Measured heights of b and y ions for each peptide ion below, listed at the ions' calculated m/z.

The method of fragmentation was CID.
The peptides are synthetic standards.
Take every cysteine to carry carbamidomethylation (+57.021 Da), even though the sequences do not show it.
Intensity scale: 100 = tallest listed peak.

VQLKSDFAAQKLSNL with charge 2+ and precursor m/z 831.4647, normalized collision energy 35
```
246.145[1] (y2)
333.177[4] (y3)
341.218[23] (b3)
387.229[3] (y7++)
445.243[3] (b8++)
446.261[9] (y4)
469.313[5] (b4)
480.761[3] (b9++)
496.282[1] (y9++)
544.790[2] (b10++)
556.345[23] (b5)
574.356[54] (y5)
597.312[3] (y11++)
608.838[9] (b11++)
661.359[27] (y12++)
665.380[80] (b12++)
671.372[61] (b6)
702.414[31] (y6)
708.896[50] (b13++)
717.901[89] (y13++)
765.917[86] (b14++)
773.452[70] (y7)
781.930[10] (y14++)
818.441[21] (b7)
844.489[29] (y8)
889.478[38] (b8)
960.515[46] (b9)
991.557[73] (y9)
1088.573[83] (b10)
1106.584[31] (y10)
1193.616[100] (y11)
1216.668[43] (b11)
1321.711[30] (y12)
1329.753[15] (b12)
1416.785[10] (b13)
1434.795[26] (y13)
```

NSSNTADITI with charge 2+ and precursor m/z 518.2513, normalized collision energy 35
```
202.082[2] (b2)
233.150[61] (y2)
289.114[6] (b3)
346.234[21] (y3)
403.157[31] (b4)
461.261[78] (y4)
532.298[10] (y5)
575.242[54] (b6)
633.345[20] (y6)
690.269[35] (b7)
747.388[6] (y7)
803.353[100] (b8)
834.420[8] (y8)
904.401[74] (b9)
921.452[4] (y9)
```

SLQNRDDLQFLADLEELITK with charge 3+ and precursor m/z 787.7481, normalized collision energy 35
```
248.160[9] (y2)
300.167[19] (b5++)
302.189[5] (y5++)
329.182[6] (b3)
361.245[30] (y3)
415.194[18] (b7++)
423.253[10] (y7++)
443.225[7] (b4)
471.736[21] (b8++)
474.329[22] (y4)
516.285[21] (y9++)
535.765[19] (b9++)
599.326[18] (b5)
603.371[41] (y5)
609.299[47] (b10++)
646.361[22] (y11++)
665.841[72] (b11++)
701.360[43] (b12++)
710.390[14] (y12++)
714.353[32] (b6)
732.414[60] (y6)
758.873[41] (b13++)
815.415[44] (b14++)
824.446[4] (y14++)
829.380[23] (b7)
845.498[26] (y7)
879.936[24] (b15++)
942.464[27] (b8)
944.458[52] (b16++)
960.525[61] (y8)
1001.000[100] (b17++)
1017.031[18] (y17++)
1031.562[76] (y9)
1070.522[19] (b9)
1081.060[9] (y18++)
1108.066[25] (b19++)
1137.602[9] (y19++)
1144.646[14] (y10)
1217.591[10] (b10)
1291.714[8] (y11)
1330.675[7] (b11)
1401.712[3] (b12)
1516.739[1] (b13)
1629.823[1] (b14)
```

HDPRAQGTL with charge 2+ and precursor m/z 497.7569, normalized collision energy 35
```
233.150[1] (y2)
253.093[57] (b2)
289.146[1] (b5++)
290.171[1] (y3)
323.188[1] (y6++)
350.146[1] (b3)
353.175[2] (b6++)
381.686[2] (b7++)
418.230[2] (y4)
429.227[1] (y8++)
432.210[9] (b8++)
489.267[7] (y5)
506.247[1] (b4)
577.284[1] (b5)
645.368[1] (y6)
705.343[1] (b6)
742.421[100] (y7)
762.364[1] (b7)
857.448[9] (y8)
863.412[1] (b8)
```

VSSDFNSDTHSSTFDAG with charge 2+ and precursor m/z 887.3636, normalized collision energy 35
```
262.103[1] (y3)
274.140[1] (b3)
389.167[3] (b4)
409.172[4] (y4)
411.175[1] (y8++)
510.219[3] (y5)
519.212[1] (y10++)
536.235[4] (b5)
589.241[1] (b11++)
597.251[2] (y6)
650.278[4] (b6)
683.281[5] (b13++)
684.284[4] (y7)
693.284[2] (y13++)
737.310[2] (b7)
750.797[1] (y14++)
756.815[17] (b14++)
794.313[9] (y15++)
814.329[100] (b15++)
821.342[6] (y8)
837.829[6] (y16++)
849.848[59] (b16++)
852.337[6] (b8)
922.390[7] (y9)
953.385[2] (b9)
1037.417[5] (y10)
1090.444[5] (b10)
1124.449[13] (y11)
1177.476[5] (b11)
1238.492[12] (y12)
1264.508[9] (b12)
1365.555[11] (b13)
1385.560[6] (y13)
1500.587[2] (y14)
1512.624[10] (b14)
1587.619[1] (y15)
1627.651[1] (b15)
1674.651[1] (y16)
```

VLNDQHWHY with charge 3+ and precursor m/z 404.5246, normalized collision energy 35
```
182.081[3] (y1)
213.160[8] (b2)
253.113[1] (y3++)
319.140[1] (y2)
321.643[1] (y4++)
327.203[1] (b3)
354.177[1] (b6++)
385.672[7] (y5++)
442.230[3] (b4)
443.186[3] (y6++)
447.217[1] (b7++)
500.207[100] (y7++)
505.219[2] (y3)
515.746[3] (b8++)
556.749[27] (y8++)
570.288[1] (b5)
642.278[1] (y4)
707.347[1] (b6)
770.337[1] (y5)
885.364[1] (y6)
893.426[1] (b7)
```

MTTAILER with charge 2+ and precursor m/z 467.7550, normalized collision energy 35
```
175.119[4] (y1)
233.095[30] (b2)
265.668[1] (y4++)
301.187[1] (y5++)
304.162[14] (y2)
334.143[2] (b3)
351.711[8] (y6++)
402.235[2] (y7++)
405.180[10] (b4)
417.246[38] (y3)
518.264[14] (b5)
530.330[34] (y4)
601.367[23] (y5)
631.348[7] (b6)
702.414[100] (y6)
760.391[3] (b7)
803.462[21] (y7)
```

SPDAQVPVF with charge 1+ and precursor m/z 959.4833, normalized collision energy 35
```
300.119[3] (b3)
362.207[4] (y3)
371.156[2] (b4)
461.276[5] (y4)
499.215[11] (b5)
589.334[1] (y5)
598.283[100] (b6)
660.372[1] (y6)
695.336[3] (b7)
775.398[1] (y7)
794.404[24] (b8)
```

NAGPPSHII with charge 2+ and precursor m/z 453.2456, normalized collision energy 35
```
132.102[1] (y1)
186.087[52] (b2)
235.142[1] (y4++)
243.109[26] (b3)
245.186[2] (y2)
283.668[1] (y5++)
331.156[1] (b7++)
332.195[22] (y6++)
340.162[2] (b4)
360.706[21] (y7++)
382.245[2] (y3)
387.698[13] (b8++)
396.224[15] (y8++)
437.214[1] (b5)
469.277[2] (y4)
524.246[1] (b6)
566.330[8] (y5)
661.305[3] (b7)
663.382[74] (y6)
720.404[100] (y7)
774.389[3] (b8)
791.441[1] (y8)
```

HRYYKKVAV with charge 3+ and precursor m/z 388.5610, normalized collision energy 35
```
118.086[6] (y1)
147.587[3] (b2++)
189.123[10] (y2)
208.647[1] (y4++)
229.119[2] (b3++)
272.694[1] (y5++)
288.192[1] (y3)
294.167[5] (b2)
310.651[6] (b4++)
354.226[3] (y6++)
374.698[12] (b5++)
416.287[5] (y4)
435.758[4] (y7++)
438.746[18] (b6++)
457.231[2] (b3)
488.280[53] (b7++)
513.808[11] (y8++)
523.798[100] (b8++)
544.382[4] (y5)
620.294[5] (b4)
707.445[1] (y6)
748.389[8] (b5)
870.508[1] (y7)
876.484[1] (b6)
```

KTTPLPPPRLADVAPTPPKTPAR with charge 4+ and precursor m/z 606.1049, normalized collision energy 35
```
175.119[1] (y1)
223.806[1] (y6+++)
230.150[2] (b2)
246.156[1] (y2)
256.157[1] (y7+++)
271.171[1] (b5++)
286.679[1] (y5++)
289.840[1] (y8+++)
322.191[1] (y9+++)
330.203[1] (b9+++)
331.198[3] (b3)
335.206[3] (y6++)
343.209[2] (y3)
345.870[1] (y10+++)
368.224[1] (b7++)
378.893[1] (y11+++)
383.732[46] (y7++)
391.577[1] (b11+++)
417.235[1] (y12+++)
428.250[1] (b4)
429.919[1] (b12+++)
434.256[1] (y8++)
440.914[1] (y13+++)
444.257[5] (y4)
482.782[12] (y9++)
486.621[2] (b14+++)
494.801[2] (b9++)
518.301[2] (y10++)
530.642[2] (y15+++)
541.334[4] (b5)
551.343[3] (b10++)
552.654[3] (b16+++)
562.993[4] (y16+++)
567.835[10] (y11++)
572.352[5] (y5)
585.005[7] (b17+++)
595.344[24] (y17+++)
617.356[1] (b18+++)
625.349[2] (y12++)
627.695[51] (y18+++)
638.387[1] (b6)
644.375[10] (b12++)
660.054[2] (b19+++)
660.867[1] (y13++)
665.390[6] (y19+++)
669.404[17] (y6)
693.909[8] (b13++)
697.741[100] (y20+++)
726.088[19] (b21+++)
729.427[33] (b14++)
735.440[2] (b7)
749.767[3] (b22+++)
765.106[95] (y22+++)
766.457[21] (y7)
777.954[2] (b15++)
795.460[2] (y15++)
828.478[31] (b16++)
832.493[1] (b8)
843.986[7] (y16++)
867.505[2] (y8)
892.513[2] (y17++)
925.530[1] (b18++)
941.039[25] (y18++)
964.557[5] (y9)
988.594[1] (b9)
989.578[1] (b19++)
997.581[1] (y19++)
1035.595[1] (y10)
1040.102[1] (b20++)
1046.107[4] (y20++)
1088.628[1] (b21++)
1096.631[1] (y21++)
1101.678[1] (b10)
1134.663[1] (y11)
1457.848[1] (b14)
```